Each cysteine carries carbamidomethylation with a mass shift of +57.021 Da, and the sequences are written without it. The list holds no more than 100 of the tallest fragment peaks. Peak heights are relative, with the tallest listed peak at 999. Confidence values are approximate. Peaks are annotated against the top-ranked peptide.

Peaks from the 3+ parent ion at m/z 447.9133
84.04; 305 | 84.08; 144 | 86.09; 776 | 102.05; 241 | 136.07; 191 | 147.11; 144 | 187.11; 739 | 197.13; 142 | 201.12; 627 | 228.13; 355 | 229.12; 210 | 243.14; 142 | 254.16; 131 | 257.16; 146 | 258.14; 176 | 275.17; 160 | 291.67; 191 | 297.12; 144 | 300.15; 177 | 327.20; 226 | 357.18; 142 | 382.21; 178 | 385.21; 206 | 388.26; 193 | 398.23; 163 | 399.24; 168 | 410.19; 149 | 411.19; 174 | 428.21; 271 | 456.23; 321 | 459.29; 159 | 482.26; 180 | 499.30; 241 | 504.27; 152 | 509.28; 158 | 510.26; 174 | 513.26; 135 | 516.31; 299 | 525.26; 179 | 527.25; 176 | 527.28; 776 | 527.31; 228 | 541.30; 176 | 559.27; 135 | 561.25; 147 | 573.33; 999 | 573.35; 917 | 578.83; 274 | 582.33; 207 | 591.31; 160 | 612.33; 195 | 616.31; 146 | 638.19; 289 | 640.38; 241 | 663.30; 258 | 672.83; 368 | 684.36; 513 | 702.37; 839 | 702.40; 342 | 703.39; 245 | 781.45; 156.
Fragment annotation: 147.11 [y1 +K]; 388.26 [y3 +LQ]; 459.29 [y4 +A]; 516.31 [y5 +G]; 573.33 [y6 +G]; 702.37 [y7 +E]; 228.13 [b2 +VQ]; 327.20 [b3 +V]; 527.28 [b5 +EA]; 640.38 [b6 +I]; 257.16 [y2-H2O]; 258.14 [y2-NH3]; 684.36 [y7-H2O]; 399.24 [y8-H2O^2]; 509.28 [b5-H2O]; 510.26 [b5-NH3]; 357.18 [internal QVE]; 428.21 [internal QVEA]; 84.08 [imm(K-NH3)]; 86.09 [imm(L/I)]; 102.05 [imm(E)]
Proposed peptide: VQVEAIEGGALQK, probability 0.99
Mods: none
Chemical formula: C58H100N16O20
Calculated monoisotopic mass: 1340.7300 Da
Error: -8.9 ppm
Share of listed intensity explained: 43%
Bond coverage: 9 of 12
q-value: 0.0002

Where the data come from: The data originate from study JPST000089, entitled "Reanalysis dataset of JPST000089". The sample under study is from Homo sapiens. Sample details: strain: TIG-120; material: dermal fibroblast cells. Protein digestion was performed with trypsin. Spectrometer: TripleTOF 5600.